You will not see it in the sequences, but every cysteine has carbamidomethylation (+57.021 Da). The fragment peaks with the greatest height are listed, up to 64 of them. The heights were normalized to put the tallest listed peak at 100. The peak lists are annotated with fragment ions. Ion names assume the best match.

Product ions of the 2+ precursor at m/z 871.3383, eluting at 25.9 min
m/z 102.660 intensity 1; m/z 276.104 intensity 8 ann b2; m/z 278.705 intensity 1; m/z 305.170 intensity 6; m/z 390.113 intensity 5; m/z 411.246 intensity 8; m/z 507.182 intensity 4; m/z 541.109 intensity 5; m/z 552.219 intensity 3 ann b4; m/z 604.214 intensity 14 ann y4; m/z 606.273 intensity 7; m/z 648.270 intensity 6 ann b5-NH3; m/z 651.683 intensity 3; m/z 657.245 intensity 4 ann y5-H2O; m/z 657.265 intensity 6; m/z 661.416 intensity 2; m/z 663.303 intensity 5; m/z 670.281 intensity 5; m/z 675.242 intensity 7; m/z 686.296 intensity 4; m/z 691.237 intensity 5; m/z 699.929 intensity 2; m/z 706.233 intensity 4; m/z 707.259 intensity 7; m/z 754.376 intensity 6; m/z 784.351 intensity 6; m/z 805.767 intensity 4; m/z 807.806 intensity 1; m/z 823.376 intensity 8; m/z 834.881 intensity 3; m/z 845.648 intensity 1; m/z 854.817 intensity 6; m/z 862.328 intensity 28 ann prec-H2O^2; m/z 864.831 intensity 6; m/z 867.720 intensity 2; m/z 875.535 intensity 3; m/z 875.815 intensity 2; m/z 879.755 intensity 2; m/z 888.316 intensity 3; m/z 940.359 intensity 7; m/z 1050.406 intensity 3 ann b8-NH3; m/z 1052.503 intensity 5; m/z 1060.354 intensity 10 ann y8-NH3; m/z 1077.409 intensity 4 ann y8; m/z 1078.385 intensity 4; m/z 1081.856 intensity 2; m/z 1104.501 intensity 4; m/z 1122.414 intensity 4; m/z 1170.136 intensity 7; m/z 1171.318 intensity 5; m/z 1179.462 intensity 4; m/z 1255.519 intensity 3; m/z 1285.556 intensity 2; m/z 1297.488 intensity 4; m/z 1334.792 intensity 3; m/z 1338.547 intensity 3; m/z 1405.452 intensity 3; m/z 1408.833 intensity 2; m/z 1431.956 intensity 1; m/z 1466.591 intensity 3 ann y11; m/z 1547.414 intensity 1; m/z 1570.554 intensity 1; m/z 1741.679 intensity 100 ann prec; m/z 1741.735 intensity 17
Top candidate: QM[+15.9949]EFLCNQAGY[+79.9663]ER 90%
Elemental formula: C69H105N20O27PS2
Theoretical neutral mass: 1740.6637 Da
Bonds covered: 4 of 12
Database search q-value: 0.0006
Protein: NGFI-A-binding protein 1 (NAB1, Q13506)
Neutral mass: 1740.662 Da

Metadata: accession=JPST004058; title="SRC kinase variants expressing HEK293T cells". The specimen is from Homo sapiens. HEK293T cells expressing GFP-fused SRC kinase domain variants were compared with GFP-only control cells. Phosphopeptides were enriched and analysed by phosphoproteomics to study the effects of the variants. Sample conditions: strain: HEK293T; material: cell lysate; extract: TiO2 phosphopeptide enrichment. Proteins were digested with trypsin.